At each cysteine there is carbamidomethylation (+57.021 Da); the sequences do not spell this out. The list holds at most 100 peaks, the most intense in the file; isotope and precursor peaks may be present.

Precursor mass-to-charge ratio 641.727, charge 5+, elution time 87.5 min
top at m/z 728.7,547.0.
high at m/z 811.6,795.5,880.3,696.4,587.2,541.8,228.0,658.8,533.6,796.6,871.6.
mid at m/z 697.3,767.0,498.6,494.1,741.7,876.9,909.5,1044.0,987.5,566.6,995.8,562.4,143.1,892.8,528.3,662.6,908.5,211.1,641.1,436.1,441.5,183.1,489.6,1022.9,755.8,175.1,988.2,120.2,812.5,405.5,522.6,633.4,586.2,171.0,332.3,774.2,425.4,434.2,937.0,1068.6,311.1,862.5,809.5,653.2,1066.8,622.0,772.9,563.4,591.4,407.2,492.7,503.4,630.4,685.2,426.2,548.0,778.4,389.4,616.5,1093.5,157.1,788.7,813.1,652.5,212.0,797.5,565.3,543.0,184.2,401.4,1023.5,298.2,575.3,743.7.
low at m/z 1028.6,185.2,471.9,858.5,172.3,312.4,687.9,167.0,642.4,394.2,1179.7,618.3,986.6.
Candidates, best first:
  KYESGMVLNPITIHPDETLADAFEVMKR | 99%
Mods: none | Molecular formula: C142H226N36O44S2 | Theoretical neutral mass: 3203.5995 Da | From protein: Inosine-5'-monophosphate dehydrogenase (guaB, A0A1S1P243) | Measured neutral mass: 3203.599 Da
Fragment ions:
mz,ion
120.2,immonium F
175.1,y1
405.5,y6^2+
434.2,y3
498.6,y8^2+
533.6,y4
565.3,b5
587.2,y15^3+
662.6,y5
696.4,b6
697.3,b6 isotope
728.7,y19^3+
795.5,b7
796.6,b7 isotope
809.5,y6
811.6,y14^2+
880.3,y15^2+
908.5,b8
987.5,y17^2+
995.8,y8
1044.0,y18^2+
1066.8,y9
1179.7,y10

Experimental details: Organism: Methylorubrum extorquens PA1. Conditions of this sample: strain: PA1; material: bacterial cells. The proteins underwent trypsin digestion. These are HCD spectra acquired on Orbitrap Fusion. Fragments were measured at unit resolution, so match them within 0.5 m/z.